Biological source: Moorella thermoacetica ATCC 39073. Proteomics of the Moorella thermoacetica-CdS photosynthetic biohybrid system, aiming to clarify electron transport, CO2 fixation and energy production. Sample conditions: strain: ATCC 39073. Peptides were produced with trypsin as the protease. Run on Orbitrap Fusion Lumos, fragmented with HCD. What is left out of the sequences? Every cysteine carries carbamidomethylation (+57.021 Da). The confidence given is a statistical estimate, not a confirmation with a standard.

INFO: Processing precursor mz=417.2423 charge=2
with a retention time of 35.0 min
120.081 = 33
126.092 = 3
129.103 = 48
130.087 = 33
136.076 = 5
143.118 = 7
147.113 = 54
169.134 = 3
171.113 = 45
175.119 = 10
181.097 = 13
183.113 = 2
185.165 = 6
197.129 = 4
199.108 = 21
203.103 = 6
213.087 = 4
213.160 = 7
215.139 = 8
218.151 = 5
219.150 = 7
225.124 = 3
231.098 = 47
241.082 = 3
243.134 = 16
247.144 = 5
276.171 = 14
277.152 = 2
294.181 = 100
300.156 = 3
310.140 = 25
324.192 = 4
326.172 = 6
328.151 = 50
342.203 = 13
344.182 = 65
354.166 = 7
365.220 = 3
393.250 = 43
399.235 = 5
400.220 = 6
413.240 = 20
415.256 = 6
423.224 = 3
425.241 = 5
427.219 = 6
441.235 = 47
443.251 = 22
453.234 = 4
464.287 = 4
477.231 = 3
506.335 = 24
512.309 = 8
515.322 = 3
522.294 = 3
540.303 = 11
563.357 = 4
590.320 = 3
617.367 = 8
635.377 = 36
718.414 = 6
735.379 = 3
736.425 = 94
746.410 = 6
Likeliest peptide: PTEIVFK
ID confidence: 0.99
Modifications: none | Backbone bonds with an ion: 6 of 6 | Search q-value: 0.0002 | From protein: Copper amine oxidase-like protein (Moth_2343, Q2RG10) | Species: Moorella thermoacetica | Measured neutral mass: 832.470 Da | Order not fixed by the main ion series: none
Assigned peaks: 147.113 [y1+ +K], 294.181 [y2+ +F], 393.250 [y3+ +V], 506.335 [y4+ +I], 635.377 [y5+ +E], 736.425 [y6+ +T], 199.108 [b2+ +PT], 328.151 [b3+ +E], 441.235 [b4+ +I], 540.303 [b5+ +V], 129.103 [y1-H2O+], 130.087 [y1-NH3+], 276.171 [y2-H2O+], 277.152 [y2-NH3+], 617.367 [y5-H2O+], 718.414 [y6-H2O+], 181.097 [b2-H2O+], 310.140 [b3-H2O+], 423.224 [b4-H2O+], 522.294 [b5-H2O+], 171.113 [a2+], 300.156 [a3+], 413.240 [a4+], 512.309 [a5+], 185.165 [int IV-CO], 203.103 [int TE-CO], 213.087 [int TE-H2O], 213.160 [int IV], 215.139 [int EI-CO], 219.150 [int VF-CO], 225.124 [int EI-H2O], 231.098 [int TE], 243.134 [int EI], 247.144 [int VF], 324.192 [int EIV-H2O], 326.172 [int TEI-H2O], 342.203 [int EIV], 344.182 [int TEI], 443.251 [int TEIV], 120.081 [F immonium]